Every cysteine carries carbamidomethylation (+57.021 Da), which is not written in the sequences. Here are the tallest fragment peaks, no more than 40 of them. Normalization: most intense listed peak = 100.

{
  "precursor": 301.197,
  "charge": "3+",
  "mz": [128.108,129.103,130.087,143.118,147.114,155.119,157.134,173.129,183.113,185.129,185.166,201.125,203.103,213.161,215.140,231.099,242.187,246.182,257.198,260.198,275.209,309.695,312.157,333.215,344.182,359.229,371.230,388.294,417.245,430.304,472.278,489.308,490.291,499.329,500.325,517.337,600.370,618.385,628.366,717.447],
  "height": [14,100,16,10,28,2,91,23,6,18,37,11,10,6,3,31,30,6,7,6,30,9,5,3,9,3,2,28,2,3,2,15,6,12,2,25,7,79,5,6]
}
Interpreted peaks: 129.103 is y1-H2O, 157.134 is a2, 618.385 is y5, 185.166 is internal LV-CO, 231.099 is internal TE, 242.187 is internal LK, 275.209 is y2, 147.114 is y1, 388.294 is y3, 517.337 is y4, 173.129 is internal VT-CO, 185.129 is b2, 130.087 is y1-NH3, 499.329 is y4-H2O, 201.125 is internal VT, 203.103 is internal TE-CO, 344.182 is internal TEL, 309.695 is y5^2, 600.370 is y5-H2O, 257.198 is y2-H2O, 213.161 is internal LV, 717.447 is y6, 183.113 is internal VT-H2O, 359.229 is y6^2, 472.278 is internal TELK, 371.230 is internal ELK
Peptide candidates:
  ALVTELKK (0.99)
Formula: C41H76N10O12; Monoisotopic mass: 900.5644 Da; Explained intensity: 88%; Cleavages seen: 6 of 7; From protein: Chaperonin 60 subunit beta 1, chloroplastic (CPN60B1, P21240); Location: 181-188; Taxon: Arabidopsis thaliana

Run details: The sample comes from Arabidopsis thaliana. Protein cleavage by trypsin. The peptides were measured on Q Exactive.